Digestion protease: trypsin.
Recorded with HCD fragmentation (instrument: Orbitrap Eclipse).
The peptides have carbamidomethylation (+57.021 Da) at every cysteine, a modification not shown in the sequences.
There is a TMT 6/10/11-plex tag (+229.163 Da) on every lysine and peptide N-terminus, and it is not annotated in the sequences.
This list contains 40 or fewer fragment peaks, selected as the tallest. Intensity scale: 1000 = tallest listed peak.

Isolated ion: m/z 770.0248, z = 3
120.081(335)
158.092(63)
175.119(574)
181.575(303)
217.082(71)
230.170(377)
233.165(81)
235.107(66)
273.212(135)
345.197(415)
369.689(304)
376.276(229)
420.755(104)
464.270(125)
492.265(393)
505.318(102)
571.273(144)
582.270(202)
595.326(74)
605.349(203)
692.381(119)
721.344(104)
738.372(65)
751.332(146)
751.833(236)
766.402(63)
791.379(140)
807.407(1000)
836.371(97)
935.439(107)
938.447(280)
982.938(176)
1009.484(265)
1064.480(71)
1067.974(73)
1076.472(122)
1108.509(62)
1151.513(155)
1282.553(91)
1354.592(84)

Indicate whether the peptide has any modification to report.
No, none.

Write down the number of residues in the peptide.
A total of 17 residues.

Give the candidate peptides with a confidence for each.
DFLSDMAMSEVDRFMER
Confidence in the match: 99%

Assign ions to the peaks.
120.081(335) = immonium F
158.092(63) = y_1-17
175.119(574) = y_1
181.575(303) = unknown
217.082(71) = internal-SE
230.170(377) = intact tag
233.165(81) = unknown
235.107(66) = unknown
273.212(135) = unknown
345.197(415) = b_1
369.689(304) = y_5^2
376.276(229) = unknown
420.755(104) = unknown
464.270(125) = a_2
492.265(393) = b_2
505.318(102) = unknown
571.273(144) = unknown
582.270(202) = y_4
595.326(74) = unknown
605.349(203) = b_3
692.381(119) = b_4
721.344(104) = y_5-17
738.372(65) = y_5
751.332(146) = y_12^2
751.833(236) = y_12^2+i
766.402(63) = unknown
791.379(140) = unknown
807.407(1000) = b_5
836.371(97) = y_6-17
935.439(107) = y_7-17
938.447(280) = b_6
982.938(176) = unknown
1009.484(265) = b_7
1064.480(71) = y_8-17
1067.974(73) = unknown
1076.472(122) = unknown
1108.509(62) = unknown
1151.513(155) = y_9-17
1282.553(91) = y_10-17
1354.592(84) = unknown

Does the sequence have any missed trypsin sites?
n = 1; after R13.

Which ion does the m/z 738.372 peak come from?
m/z 738.372 is labelled y_5, which refers to the last 5 residues (RFMER), charge 1+.

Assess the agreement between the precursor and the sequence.
From the calculated m/z, 770.0252, an error of -0.5 ppm follows.

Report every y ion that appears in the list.
y1, y4, y5 and y12.